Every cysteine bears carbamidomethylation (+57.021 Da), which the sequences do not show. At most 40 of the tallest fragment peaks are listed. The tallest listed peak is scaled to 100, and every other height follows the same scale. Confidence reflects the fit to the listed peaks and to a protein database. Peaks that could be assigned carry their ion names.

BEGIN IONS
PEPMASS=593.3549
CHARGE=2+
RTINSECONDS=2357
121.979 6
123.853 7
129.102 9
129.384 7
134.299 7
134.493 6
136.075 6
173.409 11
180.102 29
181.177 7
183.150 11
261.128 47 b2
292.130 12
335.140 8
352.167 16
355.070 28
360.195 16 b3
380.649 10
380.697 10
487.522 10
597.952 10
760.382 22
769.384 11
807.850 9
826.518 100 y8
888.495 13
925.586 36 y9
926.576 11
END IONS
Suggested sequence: IM[+15.9949]VPTLVIGAR (low)
Observed mass: 1184.695 Da

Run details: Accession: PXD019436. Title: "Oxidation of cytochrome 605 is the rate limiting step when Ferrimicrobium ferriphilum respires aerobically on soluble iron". Species: Ferrimicrobium acidiphilum DSM 19497. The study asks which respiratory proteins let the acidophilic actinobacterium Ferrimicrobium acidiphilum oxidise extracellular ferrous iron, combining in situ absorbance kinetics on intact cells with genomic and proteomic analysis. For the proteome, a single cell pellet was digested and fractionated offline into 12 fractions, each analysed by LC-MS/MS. Sample conditions: strain: DSM 19497; material: cells. Digested with trypsin. For these measurements the instrument was Orbitrap Fusion and fragmentation was done by HCD.